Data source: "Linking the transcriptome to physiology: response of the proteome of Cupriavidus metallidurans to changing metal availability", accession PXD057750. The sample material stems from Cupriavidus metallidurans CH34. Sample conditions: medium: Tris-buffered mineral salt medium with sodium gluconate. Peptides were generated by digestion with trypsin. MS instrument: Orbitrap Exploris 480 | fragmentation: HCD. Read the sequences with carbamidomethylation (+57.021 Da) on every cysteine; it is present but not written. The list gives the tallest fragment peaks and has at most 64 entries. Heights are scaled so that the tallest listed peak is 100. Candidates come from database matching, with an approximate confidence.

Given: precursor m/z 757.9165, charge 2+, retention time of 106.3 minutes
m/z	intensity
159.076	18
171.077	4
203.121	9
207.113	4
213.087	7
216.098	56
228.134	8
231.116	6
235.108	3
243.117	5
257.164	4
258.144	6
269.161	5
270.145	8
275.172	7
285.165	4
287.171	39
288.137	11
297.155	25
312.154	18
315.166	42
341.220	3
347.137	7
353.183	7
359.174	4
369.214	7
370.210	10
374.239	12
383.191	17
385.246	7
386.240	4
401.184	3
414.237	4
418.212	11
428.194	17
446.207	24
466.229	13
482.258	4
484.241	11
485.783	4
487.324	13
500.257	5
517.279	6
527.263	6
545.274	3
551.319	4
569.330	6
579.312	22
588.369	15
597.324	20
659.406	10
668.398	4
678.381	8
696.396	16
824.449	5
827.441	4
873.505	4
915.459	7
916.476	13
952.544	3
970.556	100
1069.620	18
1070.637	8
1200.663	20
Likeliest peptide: SAGVMVPDVATLVQK 99%
Elemental formula: C66H115N17O21S
Bonds covered: 11 of 14
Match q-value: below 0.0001
Source protein: Electron transfer flavoprotein subunit beta (etfB, Q1LQF3)
Position in protein: 245-259
Ion assignments: y9 970.556 | b3 216.098 | b4 315.166 | a4 287.171 | b4-H2O 297.155 | b5 446.207 | y11 1200.663 | PDVATL internal 597.324 | VPD internal 312.154 | y10 1069.620 | b2 159.076 | PDVA internal 383.191 | b5-H2O 428.194 | y5 588.369 | y4 487.324 | y3 374.239 | GVM internal 288.137 | PDVAT internal 484.241 | a5 418.212 | y6 659.406 | VM-CO internal 203.121 | VQ internal 228.134 | y2 275.172 | PD internal 213.087 | VATL internal 385.246 | a6 517.279 | b6-H2O 527.263 | y2-NH3 258.144 | VM internal 231.116 | y8 873.505 | y9 2+ 485.783 | AGVM internal 359.174 | y9-H2O 952.544 | LVQ internal 341.220 | b6 545.274